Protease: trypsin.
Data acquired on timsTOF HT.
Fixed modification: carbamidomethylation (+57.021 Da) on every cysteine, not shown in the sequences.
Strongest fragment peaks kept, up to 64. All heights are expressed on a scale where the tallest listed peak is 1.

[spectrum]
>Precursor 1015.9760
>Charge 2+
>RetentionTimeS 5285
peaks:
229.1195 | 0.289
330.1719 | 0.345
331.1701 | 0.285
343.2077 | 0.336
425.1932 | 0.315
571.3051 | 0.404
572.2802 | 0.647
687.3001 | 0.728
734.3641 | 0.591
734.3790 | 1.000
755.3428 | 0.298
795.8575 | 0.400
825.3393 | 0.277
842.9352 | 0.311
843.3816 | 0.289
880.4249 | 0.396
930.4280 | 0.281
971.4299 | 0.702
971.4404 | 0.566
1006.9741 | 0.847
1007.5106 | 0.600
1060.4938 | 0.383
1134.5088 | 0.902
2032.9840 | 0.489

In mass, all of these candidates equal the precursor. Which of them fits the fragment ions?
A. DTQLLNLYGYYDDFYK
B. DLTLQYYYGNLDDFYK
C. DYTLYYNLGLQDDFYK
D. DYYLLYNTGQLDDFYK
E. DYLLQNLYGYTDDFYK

Option B. Matches (b and y ions) = 3 for A, 9 for B, 2 for C, 2 for D and 2 for E.

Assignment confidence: 0.99
Labelled peaks: b2 (229.1195), b3 (330.1719), b5 (571.3051), y4 (572.2802), y5 (687.3001), b6 (734.3790), b7-NH3 (880.4249), y8 (971.4404), prec-H2O^2 (1006.9741), b8 (1060.4938), y9 (1134.5088)